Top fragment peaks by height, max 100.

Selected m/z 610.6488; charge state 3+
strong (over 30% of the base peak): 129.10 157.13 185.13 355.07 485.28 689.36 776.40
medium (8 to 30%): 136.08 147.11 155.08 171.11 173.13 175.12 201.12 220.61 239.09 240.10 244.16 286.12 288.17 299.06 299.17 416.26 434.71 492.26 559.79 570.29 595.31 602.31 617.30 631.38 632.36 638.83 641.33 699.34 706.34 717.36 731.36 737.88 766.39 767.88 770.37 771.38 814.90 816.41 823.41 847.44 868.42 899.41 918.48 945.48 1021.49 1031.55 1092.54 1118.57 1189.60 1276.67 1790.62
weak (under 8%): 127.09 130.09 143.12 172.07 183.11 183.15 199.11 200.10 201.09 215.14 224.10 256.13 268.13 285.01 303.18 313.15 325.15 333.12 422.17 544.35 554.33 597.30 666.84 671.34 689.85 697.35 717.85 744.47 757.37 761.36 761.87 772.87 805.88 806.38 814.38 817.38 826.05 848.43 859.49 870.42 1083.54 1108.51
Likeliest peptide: AINGPTSASGDDISKLQR - very high
Mods: none
Elemental formula: C75H128N24O29
Precursor mass error: -1.8 ppm
Share of listed intensity explained: 38%
Backbone bonds with an ion: 15 of 17
Source protein: RNA-binding protein FXR1 (FXR1, P51114)
Precursor neutral mass: 1828.925 Da
Order not fixed by the main ion series: A1-I2, G10-D11
Fragment assignments: y(1) +R = 175.12, y(2) +Q = 303.18, y(3) +L = 416.26, y(4) +K = 544.35, y(5) +S = 631.38, y(6) +I = 744.47, y(7) +D = 859.49, y(9) +GD = 1031.55, y(10) +S = 1118.57, y(10) 2+ = 559.79, y(11) +A = 1189.60, y(11) 2+ = 595.31, y(12) +S = 1276.67, y(12) 2+ = 638.83, y(13) 2+ +T = 689.36, y(14) 2+ +P = 737.88, y(15) 2+ +G = 766.39, y(16) 2+ +N = 823.41, b(2) +AI = 185.13, b(3) +N = 299.17, b(7) = 641.33, y(15)-H2O 2+ = 757.37, y(16)-NH3 2+ = 814.90, b(15)-NH3 2+ = 699.34, a(2) = 157.13, int. GPT = 256.13

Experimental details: The sample derives from Homo sapiens. Conditions of this sample: strain: HEK293; material: cell lysate; extract: GFP-Trap affinity pull-down. The digestion used trypsin. Setup: Q Exactive HF-X, HCD.